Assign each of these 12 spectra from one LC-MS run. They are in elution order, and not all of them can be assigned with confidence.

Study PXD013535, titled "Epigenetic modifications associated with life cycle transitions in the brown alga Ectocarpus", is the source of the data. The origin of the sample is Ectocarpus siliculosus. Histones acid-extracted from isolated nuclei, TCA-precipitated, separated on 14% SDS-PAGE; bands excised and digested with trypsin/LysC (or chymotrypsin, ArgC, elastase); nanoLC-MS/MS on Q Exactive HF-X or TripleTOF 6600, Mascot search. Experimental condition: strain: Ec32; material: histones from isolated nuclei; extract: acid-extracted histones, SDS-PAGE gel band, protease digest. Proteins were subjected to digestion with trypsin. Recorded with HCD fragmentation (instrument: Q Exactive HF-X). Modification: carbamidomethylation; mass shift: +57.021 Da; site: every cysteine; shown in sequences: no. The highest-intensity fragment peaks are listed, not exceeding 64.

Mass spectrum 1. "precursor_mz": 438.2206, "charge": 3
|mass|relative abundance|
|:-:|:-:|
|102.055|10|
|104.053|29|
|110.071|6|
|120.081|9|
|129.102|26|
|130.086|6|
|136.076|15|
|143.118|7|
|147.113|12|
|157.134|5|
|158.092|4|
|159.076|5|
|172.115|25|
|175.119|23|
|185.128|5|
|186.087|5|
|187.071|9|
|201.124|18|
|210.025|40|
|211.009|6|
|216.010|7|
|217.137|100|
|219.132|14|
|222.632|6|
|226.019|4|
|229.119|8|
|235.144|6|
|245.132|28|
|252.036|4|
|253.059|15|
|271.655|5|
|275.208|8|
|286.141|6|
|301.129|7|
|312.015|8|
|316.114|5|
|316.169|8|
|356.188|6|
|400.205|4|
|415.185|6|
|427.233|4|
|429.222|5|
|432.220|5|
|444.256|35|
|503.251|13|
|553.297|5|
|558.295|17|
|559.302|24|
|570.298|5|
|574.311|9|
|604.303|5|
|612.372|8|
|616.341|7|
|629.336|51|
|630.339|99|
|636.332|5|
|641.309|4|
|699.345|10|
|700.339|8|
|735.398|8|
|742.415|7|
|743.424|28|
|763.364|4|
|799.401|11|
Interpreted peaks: 102.055 = immonium E, 104.053 = immonium M, 129.102 = y1-H2O, 130.086 = y1-NH3, 136.076 = immonium Y, 147.113 = y1, 201.124 = a2, 229.119 = b2, 275.208 = y2, 400.205 = y6 2+, 415.185 = b4, 432.220 = precursor-H2O 3+, 553.297 = y4, 636.332 = y5-CH4SO, 700.339 = y5, 799.401 = y6
Best candidate: VEDAVVM[+15.9949]YDKK (0.90)
Precursor mass error: +1.5 ppm
Taxon: Ectocarpus siliculosus

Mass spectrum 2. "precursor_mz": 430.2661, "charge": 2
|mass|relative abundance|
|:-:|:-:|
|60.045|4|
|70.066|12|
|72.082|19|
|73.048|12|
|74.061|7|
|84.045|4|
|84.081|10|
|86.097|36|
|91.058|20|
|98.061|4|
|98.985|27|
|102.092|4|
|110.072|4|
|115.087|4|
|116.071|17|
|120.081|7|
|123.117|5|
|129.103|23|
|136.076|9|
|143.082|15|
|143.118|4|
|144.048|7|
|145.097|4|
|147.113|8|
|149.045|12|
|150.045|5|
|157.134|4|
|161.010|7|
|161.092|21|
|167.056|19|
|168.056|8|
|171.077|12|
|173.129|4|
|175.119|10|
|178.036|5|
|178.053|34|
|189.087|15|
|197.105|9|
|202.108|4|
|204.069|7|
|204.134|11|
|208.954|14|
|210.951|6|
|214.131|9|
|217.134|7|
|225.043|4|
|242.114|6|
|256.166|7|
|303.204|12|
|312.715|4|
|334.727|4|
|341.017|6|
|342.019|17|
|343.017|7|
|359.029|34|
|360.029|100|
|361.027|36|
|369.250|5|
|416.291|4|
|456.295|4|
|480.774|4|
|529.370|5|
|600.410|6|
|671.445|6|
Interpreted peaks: 60.045 = a1, 72.082 = immonium V, 74.061 = immonium T, 84.081 = immonium K-NH3, 86.097 = immonium L/I, 129.103 = y1-H2O, 147.113 = y1, 161.092 = a2, 171.077 = b2-H2O, 189.087 = b2, 204.134 = y2, 242.114 = b3-H2O, 256.166 = int AAL, 303.204 = y3, 369.250 = int AALI, 416.291 = y4, 529.370 = y5, 600.410 = y6, 671.445 = y7
Best candidate: STAALIVGK (0.99)
Precursor mass error: +0.2 ppm
Taxon: Ectocarpus siliculosus

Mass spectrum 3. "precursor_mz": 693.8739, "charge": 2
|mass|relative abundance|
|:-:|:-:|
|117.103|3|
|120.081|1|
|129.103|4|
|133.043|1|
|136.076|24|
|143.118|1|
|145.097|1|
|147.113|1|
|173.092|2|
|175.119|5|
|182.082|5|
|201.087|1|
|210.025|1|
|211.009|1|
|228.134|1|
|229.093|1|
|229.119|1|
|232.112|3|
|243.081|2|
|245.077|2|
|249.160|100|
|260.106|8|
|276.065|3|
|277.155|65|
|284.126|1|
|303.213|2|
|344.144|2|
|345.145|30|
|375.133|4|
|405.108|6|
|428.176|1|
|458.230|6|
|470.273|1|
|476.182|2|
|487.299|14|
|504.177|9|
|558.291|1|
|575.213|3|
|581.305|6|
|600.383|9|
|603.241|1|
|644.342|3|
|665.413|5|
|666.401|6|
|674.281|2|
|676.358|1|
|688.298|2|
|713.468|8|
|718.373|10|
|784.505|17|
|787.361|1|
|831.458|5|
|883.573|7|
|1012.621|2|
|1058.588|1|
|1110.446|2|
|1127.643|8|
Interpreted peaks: 133.043 = immonium C(cam), 175.119 = y1, 232.112 = a2, 260.106 = b2, 303.213 = y2, 344.144 = int DEV, 375.133 = b3, 405.108 = int CDE, 470.273 = y4-NH3, 476.182 = a4, 487.299 = y4, 504.177 = b4, 600.383 = y5, 603.241 = b5, 644.342 = y11 2+, 674.281 = b6, 713.468 = y6, 784.505 = y7, 787.361 = b7, 883.573 = y8, 1012.621 = y9, 1127.643 = y10
Best candidate: VCDEVAIIPSKR (0.99)
Precursor mass error: -0.3 ppm
Taxon: Ectocarpus siliculosus

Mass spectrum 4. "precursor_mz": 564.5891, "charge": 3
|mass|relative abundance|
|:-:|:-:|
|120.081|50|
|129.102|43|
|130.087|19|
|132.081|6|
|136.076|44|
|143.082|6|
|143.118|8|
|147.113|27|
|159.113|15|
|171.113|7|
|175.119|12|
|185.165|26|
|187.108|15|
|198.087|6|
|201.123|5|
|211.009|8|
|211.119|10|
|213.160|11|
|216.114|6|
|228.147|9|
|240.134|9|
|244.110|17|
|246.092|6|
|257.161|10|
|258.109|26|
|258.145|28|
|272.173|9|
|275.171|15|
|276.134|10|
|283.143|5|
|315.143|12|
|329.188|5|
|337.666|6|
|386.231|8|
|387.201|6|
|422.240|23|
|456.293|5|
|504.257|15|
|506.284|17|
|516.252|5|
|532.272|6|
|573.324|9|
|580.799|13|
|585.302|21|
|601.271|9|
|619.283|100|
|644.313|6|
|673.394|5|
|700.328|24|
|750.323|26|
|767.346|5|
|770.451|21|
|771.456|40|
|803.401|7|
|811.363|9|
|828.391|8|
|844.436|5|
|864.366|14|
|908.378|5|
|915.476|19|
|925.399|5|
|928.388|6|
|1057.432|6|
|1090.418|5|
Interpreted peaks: 120.081 = immonium F, 129.102 = y1-H2O, 130.087 = y1-NH3, 136.076 = immonium Y, 147.113 = y1, 211.119 = b2-NH3, 228.147 = b2, 246.092 = int MN, 257.161 = y2-H2O, 258.145 = y2-NH3, 275.171 = y2, 276.134 = int FQ, 422.240 = y3, 504.257 = b4, 585.302 = y4, 601.271 = b5-H2O, 619.283 = b5, 700.328 = y5, 750.323 = b6, 811.363 = y6-NH3, 828.391 = y6, 864.366 = b7, 925.399 = y7-NH3, 1090.418 = b9-NH3
Best candidate: ARFEDMNQDYFQK (0.99)
Precursor mass error: +2.7 ppm
Taxon: Ectocarpus siliculosus

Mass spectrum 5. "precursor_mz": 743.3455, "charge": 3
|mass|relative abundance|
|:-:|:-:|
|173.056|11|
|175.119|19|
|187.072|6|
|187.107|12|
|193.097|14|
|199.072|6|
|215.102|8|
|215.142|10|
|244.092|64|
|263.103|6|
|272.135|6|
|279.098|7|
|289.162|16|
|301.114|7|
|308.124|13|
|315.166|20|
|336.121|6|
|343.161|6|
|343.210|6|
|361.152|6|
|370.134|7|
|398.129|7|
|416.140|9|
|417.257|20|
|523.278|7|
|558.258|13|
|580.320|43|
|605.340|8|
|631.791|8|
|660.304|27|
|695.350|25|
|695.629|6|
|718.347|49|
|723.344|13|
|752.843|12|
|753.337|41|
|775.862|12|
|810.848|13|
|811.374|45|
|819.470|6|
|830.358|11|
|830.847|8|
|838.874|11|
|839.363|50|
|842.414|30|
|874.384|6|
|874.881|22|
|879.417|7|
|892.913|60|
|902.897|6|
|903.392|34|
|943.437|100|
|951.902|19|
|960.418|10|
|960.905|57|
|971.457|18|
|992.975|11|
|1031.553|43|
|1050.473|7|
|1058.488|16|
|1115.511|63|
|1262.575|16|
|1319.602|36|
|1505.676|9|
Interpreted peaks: 173.056 = int GD, 175.119 = y1, 187.072 = int AD, 187.107 = int DV-CO, 215.102 = int DV, 244.092 = b3, 272.135 = y2-NH3, 289.162 = y2, 315.166 = a4, 343.161 = b4, 660.304 = b7-H2O, 718.347 = y13 2+, 723.344 = y6, 753.337 = b15 2+, 775.862 = y14 2+, 811.374 = y15 2+, 874.384 = b9-H2O, 879.417 = y8, 892.913 = y16 2+, 943.437 = y17 2+, 992.975 = y18 2+, 1050.473 = y19 2+, 1319.602 = y12-NH3, 1505.676 = b15
Best candidate: AGDVTYADVRGDEGVAEFSNR (0.99)
Precursor mass error: +0.2 ppm
Taxon: Ectocarpus siliculosus

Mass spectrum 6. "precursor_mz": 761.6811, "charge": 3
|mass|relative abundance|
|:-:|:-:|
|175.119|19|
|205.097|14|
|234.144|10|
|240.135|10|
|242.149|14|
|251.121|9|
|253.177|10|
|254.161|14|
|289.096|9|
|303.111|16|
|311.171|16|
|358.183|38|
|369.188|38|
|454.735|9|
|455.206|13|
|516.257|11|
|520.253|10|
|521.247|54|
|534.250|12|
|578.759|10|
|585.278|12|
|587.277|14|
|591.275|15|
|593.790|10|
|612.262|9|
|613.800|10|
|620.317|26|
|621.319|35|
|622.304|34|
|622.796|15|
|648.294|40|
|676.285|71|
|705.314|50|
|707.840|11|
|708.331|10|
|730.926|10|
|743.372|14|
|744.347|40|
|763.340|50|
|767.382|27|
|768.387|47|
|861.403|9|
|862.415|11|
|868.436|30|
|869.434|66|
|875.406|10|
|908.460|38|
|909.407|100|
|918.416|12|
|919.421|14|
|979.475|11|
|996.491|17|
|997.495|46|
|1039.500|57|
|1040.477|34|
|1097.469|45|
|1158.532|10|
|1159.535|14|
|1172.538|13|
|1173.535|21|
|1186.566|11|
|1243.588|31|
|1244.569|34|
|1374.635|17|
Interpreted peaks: 234.144 = y2, 240.135 = int APA, 303.111 = int GGGM, 311.171 = int APAA, 454.735 = b12 2+, 455.206 = y11 2+, 520.253 = b13 2+, 534.250 = y6, 585.278 = b14-NH3 2+, 591.275 = y7, 593.790 = b14 2+, 622.304 = b15 2+, 648.294 = y8, 705.314 = y9, 875.406 = b21 2+, 908.460 = b12, 909.407 = y11, 1039.500 = b13, 1097.469 = y13, 1186.566 = b14, 1243.588 = b15, 1374.635 = b16
Best candidate: KPAPAASGGGGGMFGMFGGGGGGGESK (0.90)
Precursor mass error: +0.3 ppm
Taxon: Ectocarpus siliculosus

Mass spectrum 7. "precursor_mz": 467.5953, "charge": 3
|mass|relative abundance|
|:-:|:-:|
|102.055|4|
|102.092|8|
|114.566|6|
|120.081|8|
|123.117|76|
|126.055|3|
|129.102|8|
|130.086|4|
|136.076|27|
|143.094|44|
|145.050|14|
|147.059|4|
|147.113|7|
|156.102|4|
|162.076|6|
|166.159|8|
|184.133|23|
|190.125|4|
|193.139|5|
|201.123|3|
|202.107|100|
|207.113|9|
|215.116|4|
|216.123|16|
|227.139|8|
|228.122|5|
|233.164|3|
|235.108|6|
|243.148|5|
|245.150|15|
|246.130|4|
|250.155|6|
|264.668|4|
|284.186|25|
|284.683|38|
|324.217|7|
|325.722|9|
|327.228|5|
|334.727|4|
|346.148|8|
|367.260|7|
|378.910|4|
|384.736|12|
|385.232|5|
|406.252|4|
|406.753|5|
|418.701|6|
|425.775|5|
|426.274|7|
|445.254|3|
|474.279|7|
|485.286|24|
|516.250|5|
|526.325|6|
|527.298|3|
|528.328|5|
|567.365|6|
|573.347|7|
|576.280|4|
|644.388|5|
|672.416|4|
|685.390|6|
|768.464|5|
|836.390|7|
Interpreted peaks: 120.081 = immonium F, 129.102 = y1-H2O, 130.086 = y1-NH3, 136.076 = immonium Y, 147.113 = y1, 207.113 = a2, 235.108 = b2, 474.279 = y4, 527.298 = y9 2+, 573.347 = y5, 672.416 = y6
Best candidate: YAIFAYVVGNRK (0.90)
Precursor mass error: +2.0 ppm
Taxon: Ectocarpus siliculosus

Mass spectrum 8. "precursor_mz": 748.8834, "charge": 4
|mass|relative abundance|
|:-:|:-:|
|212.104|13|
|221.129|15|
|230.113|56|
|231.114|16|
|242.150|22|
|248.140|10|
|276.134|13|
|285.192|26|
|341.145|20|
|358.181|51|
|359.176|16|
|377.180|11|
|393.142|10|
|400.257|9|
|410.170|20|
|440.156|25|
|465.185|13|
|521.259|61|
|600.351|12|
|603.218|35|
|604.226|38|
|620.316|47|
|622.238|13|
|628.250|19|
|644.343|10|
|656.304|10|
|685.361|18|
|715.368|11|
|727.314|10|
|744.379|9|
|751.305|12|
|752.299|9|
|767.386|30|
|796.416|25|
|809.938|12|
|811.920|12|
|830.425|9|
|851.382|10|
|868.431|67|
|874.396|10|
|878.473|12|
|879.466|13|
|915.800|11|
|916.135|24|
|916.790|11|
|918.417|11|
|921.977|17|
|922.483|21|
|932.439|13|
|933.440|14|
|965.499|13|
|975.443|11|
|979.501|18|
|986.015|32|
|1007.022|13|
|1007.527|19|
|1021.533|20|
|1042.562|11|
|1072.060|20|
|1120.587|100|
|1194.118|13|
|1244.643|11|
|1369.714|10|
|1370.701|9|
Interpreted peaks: 212.104 = b2-H2O, 230.113 = b2, 341.145 = b3-NH3, 377.180 = int QFT, 600.351 = y6, 744.379 = precursor-H2O 4+, 796.416 = y22 3+, 809.938 = y14 2+, 878.473 = y15 2+, 921.977 = y16 2+, 922.483 = y16 2+ 13C, 933.440 = b8-H2O, 986.015 = y18 2+, 1021.533 = y19 2+, 1072.060 = y20 2+, 1120.587 = y21 2+, 1194.118 = y22 2+, 1244.643 = y23 2+
Best candidate: TQQFTFPTAGASHYERPLNFVGTAPVR (0.90)
Precursor mass error: +1.8 ppm
Taxon: Ectocarpus siliculosus

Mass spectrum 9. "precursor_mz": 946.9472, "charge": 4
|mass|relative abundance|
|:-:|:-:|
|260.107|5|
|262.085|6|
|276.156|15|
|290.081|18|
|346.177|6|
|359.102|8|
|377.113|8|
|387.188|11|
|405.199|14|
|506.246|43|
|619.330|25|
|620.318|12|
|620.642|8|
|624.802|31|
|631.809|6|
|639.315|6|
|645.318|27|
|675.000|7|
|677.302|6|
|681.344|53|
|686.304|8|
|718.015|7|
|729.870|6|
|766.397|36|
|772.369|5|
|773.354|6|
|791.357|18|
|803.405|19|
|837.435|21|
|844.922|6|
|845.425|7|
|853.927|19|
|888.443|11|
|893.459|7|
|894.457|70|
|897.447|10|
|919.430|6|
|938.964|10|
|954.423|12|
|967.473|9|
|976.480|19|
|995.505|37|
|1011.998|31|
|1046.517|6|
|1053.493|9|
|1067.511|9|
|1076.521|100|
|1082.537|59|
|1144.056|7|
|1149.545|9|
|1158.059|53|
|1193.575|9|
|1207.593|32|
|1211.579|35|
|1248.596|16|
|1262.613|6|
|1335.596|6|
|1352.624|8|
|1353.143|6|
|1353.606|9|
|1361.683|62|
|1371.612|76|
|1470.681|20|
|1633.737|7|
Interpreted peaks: 260.107 = int VC, 262.085 = int CE-CO, 276.156 = y2, 290.081 = int CE, 346.177 = int PFT, 359.102 = int CES-H2O, 377.113 = int CES, 387.188 = y3-H2O, 405.199 = y3, 506.246 = y4, 619.330 = y5, 624.802 = b11 2+, 675.000 = b19 3+, 677.302 = y12-H2O 2+, 681.344 = b12 2+, 686.304 = y12 2+, 718.015 = b20 3+, 729.870 = b13 2+, 766.397 = y6, 772.369 = b21 3+, 803.405 = b14 2+, 837.435 = y7, 844.922 = b15-H2O 2+, 845.425 = b15-H2O 2+ 13C, 853.927 = b15 2+, 888.443 = b16-H2O 2+, 893.459 = b8, 894.457 = y8, 897.447 = b16 2+, 938.964 = b17-H2O 2+, 967.473 = b18-H2O 2+, 976.480 = b18 2+, 995.505 = y9, 1011.998 = b19 2+, 1067.511 = b20-H2O 2+, 1076.521 = b20 2+, 1082.537 = y10, 1149.545 = b21-NH3 2+, 1158.059 = b21 2+, 1193.575 = y11-H2O, 1207.593 = b22 2+, 1211.579 = y11, 1248.596 = b11, 1353.606 = y12-H2O, 1361.683 = b12, 1371.612 = y12, 1470.681 = y13, 1633.737 = y14
Best candidate: VPTSHTRNPEEIPFTSTGAEYVCESTGAFLTEEK (0.99)
Precursor mass error: +0.6 ppm
Taxon: Ectocarpus siliculosus

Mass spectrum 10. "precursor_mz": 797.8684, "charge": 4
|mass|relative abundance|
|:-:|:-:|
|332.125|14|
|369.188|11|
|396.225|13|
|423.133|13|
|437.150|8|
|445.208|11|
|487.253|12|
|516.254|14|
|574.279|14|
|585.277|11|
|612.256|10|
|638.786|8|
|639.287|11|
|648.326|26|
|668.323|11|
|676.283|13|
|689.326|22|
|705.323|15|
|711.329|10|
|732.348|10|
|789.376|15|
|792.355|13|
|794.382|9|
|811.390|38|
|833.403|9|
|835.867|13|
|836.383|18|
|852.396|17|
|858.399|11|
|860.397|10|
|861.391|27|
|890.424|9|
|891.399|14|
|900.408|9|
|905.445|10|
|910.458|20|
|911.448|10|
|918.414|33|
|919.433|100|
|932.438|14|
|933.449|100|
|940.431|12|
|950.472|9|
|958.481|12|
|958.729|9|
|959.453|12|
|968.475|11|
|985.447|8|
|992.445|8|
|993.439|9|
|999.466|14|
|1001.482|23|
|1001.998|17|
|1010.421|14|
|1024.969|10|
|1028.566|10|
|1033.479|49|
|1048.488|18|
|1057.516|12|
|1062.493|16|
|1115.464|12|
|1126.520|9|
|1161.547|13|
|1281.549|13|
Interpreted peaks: 689.326 = y19 3+, 792.355 = y14 2+, 835.867 = y15 2+, 891.399 = y16-NH3 2+, 1001.482 = y19-CH4SO 2+, 1010.421 = b11, 1024.969 = y19-NH3 2+, 1033.479 = y19 2+, 1126.520 = y9, 1281.549 = y11-NH3
Best candidate: GGSTGYDMAVALPGLQSGVEGDAEM[+15.9949]FKENNK (0.60)

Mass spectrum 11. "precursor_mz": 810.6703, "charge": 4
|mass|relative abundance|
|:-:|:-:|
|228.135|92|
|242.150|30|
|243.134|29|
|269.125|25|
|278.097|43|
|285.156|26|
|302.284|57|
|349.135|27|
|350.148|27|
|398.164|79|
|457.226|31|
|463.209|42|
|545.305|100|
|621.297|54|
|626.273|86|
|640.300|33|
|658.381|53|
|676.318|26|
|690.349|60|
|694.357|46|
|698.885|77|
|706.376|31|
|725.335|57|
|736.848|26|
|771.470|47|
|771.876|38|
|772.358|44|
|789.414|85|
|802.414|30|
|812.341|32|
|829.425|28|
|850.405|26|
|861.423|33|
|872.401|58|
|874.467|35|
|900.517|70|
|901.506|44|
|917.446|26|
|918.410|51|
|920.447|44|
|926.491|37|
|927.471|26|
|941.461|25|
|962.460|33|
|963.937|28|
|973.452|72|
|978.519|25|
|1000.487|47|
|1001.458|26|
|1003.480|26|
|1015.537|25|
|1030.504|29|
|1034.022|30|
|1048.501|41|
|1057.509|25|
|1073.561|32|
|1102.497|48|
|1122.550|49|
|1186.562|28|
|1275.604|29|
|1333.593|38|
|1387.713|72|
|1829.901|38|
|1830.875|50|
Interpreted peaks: 228.135 = b3, 545.305 = y5, 658.381 = y6, 771.470 = y7, 850.405 = b17-NH3 2+, 900.517 = y8, 927.471 = b10, 1829.901 = b18
Best candidate: AGVIGVSEDVIRGDCSTLPGNELELIAQQAK (0.60)

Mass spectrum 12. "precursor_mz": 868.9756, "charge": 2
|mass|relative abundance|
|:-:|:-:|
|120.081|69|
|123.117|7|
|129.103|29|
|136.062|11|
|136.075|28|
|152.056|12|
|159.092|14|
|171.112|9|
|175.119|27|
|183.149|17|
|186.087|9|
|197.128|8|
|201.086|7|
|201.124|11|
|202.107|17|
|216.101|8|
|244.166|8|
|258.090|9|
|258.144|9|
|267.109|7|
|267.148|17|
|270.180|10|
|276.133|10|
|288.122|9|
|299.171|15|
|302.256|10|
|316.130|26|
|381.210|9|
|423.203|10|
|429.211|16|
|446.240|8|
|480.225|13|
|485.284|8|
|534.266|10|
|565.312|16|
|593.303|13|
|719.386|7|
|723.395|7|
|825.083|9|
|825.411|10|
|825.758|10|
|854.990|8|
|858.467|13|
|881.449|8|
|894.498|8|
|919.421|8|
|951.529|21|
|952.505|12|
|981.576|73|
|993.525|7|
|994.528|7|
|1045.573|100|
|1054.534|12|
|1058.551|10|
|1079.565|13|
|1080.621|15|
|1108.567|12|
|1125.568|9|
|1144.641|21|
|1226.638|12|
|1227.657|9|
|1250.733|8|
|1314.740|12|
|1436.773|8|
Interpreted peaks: 120.081 = immonium F, 175.119 = y1, 267.148 = a2, 270.180 = int GLV, 299.171 = int QGL, 423.203 = b3, 446.240 = int FQGL, 480.225 = b4, 565.312 = a5, 593.303 = b5, 981.576 = y9-CH4SO, 1045.573 = y9, 1144.641 = y10, 1314.740 = y12
Best candidate: FFQGLVPLDVVM[+15.9949]VTR (0.90)
Precursor mass error: +2.0 ppm
Taxon: Ectocarpus siliculosus